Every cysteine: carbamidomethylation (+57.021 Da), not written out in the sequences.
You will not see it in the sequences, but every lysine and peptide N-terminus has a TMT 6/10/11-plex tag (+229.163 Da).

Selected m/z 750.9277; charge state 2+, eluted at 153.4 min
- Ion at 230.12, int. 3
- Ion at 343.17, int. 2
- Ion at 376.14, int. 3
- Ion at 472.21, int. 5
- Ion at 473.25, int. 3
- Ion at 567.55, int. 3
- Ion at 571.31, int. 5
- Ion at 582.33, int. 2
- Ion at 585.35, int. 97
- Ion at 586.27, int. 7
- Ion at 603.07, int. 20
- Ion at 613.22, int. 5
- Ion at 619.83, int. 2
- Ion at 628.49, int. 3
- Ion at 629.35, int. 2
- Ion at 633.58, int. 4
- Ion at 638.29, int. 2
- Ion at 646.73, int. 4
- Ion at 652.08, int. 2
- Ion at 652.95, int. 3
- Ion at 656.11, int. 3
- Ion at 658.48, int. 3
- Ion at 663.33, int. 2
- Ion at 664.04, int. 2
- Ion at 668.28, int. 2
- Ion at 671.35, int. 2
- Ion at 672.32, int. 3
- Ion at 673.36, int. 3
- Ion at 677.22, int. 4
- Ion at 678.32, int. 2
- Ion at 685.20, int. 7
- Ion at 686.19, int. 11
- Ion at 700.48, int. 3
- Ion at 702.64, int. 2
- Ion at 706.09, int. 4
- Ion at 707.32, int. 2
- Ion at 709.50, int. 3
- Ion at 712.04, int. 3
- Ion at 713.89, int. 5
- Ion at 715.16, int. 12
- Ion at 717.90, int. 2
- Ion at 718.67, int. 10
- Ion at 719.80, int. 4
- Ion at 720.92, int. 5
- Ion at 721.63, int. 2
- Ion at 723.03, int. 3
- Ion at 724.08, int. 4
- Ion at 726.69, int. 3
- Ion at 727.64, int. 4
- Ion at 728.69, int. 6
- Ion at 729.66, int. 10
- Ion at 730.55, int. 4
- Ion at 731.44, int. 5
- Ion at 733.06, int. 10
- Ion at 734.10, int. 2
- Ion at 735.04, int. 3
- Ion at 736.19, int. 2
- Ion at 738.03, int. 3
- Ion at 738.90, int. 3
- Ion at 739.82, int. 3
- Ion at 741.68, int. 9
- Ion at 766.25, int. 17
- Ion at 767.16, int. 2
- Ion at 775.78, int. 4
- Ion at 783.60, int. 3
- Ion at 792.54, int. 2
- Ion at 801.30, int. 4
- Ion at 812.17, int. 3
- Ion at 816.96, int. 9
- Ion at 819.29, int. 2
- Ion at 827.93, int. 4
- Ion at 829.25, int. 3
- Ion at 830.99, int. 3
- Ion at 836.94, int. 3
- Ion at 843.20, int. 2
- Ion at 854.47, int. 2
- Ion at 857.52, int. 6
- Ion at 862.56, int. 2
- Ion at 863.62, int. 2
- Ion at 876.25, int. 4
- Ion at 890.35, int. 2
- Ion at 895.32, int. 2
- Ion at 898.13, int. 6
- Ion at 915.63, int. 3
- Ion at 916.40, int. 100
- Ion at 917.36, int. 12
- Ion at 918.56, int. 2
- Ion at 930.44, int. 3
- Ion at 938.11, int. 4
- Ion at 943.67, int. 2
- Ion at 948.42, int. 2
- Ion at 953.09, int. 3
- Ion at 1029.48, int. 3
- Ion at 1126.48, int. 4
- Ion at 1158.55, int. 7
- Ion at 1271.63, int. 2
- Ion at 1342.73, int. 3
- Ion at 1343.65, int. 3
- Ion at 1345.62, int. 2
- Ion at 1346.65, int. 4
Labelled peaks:
343.17 b1
472.21 b2
571.31 b3
585.35 y5
586.27 y5 M+1
672.32 b4
741.68 precursor-H2O++
916.40 b6
917.36 b6 M+1
930.44 y8
1029.48 y9
1126.48 b8
1158.55 y10
Ranking:
1) LEVTEDPLLSR 99%
Mods: only the fixed ones; Chemical formula: C63[13C]4H114N15[15N]O22; Theoretical neutral mass: 1499.8398 Da; Explained intensity: 43%; Cleavages seen: 6 of 10; Protein's organism: Mus musculus

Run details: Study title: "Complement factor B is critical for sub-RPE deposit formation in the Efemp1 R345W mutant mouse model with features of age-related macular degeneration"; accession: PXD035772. This one is from Mus musculus. The digest was prepared with trypsin. These are CID spectra acquired on Orbitrap Fusion Lumos. The fragment scans are low resolution (about ±0.5 m/z).